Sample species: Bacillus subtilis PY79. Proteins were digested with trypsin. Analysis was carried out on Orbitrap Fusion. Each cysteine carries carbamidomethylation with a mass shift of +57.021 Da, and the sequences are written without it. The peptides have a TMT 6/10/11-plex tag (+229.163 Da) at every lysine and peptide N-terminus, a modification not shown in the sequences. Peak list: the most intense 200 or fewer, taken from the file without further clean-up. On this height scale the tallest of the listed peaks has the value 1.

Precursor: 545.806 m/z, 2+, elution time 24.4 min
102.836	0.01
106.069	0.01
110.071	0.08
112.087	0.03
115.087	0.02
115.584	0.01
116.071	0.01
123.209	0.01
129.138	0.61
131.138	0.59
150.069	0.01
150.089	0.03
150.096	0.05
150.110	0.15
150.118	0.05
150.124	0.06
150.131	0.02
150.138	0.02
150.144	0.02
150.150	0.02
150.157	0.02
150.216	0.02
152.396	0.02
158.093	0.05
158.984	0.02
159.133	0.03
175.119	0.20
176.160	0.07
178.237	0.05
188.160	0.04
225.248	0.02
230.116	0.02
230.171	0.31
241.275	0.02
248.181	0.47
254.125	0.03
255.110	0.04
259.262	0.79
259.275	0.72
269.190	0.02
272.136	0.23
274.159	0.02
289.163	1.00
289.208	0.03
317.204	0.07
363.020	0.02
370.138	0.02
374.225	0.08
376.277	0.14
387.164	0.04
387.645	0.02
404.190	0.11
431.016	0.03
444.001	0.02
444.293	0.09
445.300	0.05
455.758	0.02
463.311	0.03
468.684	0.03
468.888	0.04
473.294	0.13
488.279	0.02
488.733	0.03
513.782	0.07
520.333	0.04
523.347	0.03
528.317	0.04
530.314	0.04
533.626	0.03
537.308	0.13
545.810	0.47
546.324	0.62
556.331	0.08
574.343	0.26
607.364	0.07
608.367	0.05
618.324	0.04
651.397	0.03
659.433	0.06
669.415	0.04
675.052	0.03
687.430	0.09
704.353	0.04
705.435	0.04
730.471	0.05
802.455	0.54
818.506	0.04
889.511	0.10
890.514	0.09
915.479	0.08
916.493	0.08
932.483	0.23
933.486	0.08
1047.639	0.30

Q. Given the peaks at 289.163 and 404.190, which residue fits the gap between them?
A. Delta = 115.027; match: aspartate (D) (residue mass 115.027).

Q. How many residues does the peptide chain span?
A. The peptide has 8 residues.

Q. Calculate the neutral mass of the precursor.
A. 1089.597 Da, from (m/z − 1.00728) × 2.

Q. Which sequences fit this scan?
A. SGVTIDNR
Conf.: 99%

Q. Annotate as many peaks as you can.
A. 175.119 = y1+, 289.163 = y2+, 404.190 = y3+, 618.324 = y5+, 317.204 = b1+, 374.225 = b2+, 473.294 = b3+, 574.343 = b4+, 687.430 = b5+, 802.455 = b6+, 916.493 = b7+, 158.093 = y1-NH3+, 272.136 = y2-NH3+, 387.164 = y3-NH3+, 556.331 = b4-H2O+, 669.415 = b5-H2O+, 289.208 = a1+, 659.433 = a5+, 545.810 = prec++, 112.087 = R-NH3 immonium, 230.171 = tag ion, 129.138 = reporter ion, 131.138 = reporter ion

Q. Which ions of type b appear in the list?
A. b1, b2, b3, b4, b5, b6 and b7.

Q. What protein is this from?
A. Uncharacterized protein (SC09_Contig24orf00635, A0A0C3FMV6), residues 26 to 33 (other genes whose proteins hold it: 1).

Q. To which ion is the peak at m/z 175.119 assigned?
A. m/z 175.119 is identified as y1+, representing the last residue (R), charge 1+.

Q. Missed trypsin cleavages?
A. Zero missed sites.